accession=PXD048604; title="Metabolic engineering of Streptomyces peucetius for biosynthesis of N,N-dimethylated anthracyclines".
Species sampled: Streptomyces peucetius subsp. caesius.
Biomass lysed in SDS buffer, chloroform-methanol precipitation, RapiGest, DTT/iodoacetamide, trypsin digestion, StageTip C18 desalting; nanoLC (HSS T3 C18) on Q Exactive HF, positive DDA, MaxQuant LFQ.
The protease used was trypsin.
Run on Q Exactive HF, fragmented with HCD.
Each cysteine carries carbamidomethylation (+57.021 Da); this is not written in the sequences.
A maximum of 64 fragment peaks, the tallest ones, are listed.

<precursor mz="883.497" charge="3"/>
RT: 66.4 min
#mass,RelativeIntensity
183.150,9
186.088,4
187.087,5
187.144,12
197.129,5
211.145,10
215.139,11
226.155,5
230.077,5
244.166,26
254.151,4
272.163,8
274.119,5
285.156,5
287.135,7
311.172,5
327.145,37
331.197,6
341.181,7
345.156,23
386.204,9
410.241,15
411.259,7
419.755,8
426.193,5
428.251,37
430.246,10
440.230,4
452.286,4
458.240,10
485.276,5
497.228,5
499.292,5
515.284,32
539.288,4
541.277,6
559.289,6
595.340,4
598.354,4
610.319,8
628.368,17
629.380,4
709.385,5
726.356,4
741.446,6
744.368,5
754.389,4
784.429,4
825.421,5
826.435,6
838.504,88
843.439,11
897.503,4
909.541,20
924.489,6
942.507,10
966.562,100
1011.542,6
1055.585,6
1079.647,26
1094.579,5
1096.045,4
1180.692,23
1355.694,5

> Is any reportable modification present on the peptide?
No modification to report.

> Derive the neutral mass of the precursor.
It is 2647.469 Da, since (m/z − 1.00728) × 3 gives that value.

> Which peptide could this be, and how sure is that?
{"ASWITGQVVLADGGLTLGAPLLSPSPK": 0.99}

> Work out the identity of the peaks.
int PL-CO = 183.150, int GQ = 186.088, int IT-CO = 187.144, int IT-H2O = 197.129, int PL = 211.145, int IT = 215.139, y2-H2O = 226.155, int DGG = 230.077, y2 = 244.166, int ITG-H2O = 254.151, int ITG = 272.163, int SW = 274.119, int GQV = 285.156, int TGQ = 287.135, b3-H2O = 327.145, y3 = 331.197, b3 = 345.156, int TGQV = 386.204, y4-H2O = 410.241, int PLLS = 411.259, y8++ = 419.755, y4 = 428.251, a4 = 430.246, b4-H2O = 440.230, b4 = 458.240, y5 = 515.284, b5-H2O = 541.277, b5 = 559.289, y6 = 628.368, b7-H2O = 726.356, y7 = 741.446, b7 = 744.368, b8-H2O = 825.421, y8 = 838.504, b8 = 843.439, y9 = 909.541, b9-H2O = 924.489, b9 = 942.507, y10 = 966.562, b10 = 1055.585, y11 = 1079.647, y12 = 1180.692, b14 = 1355.694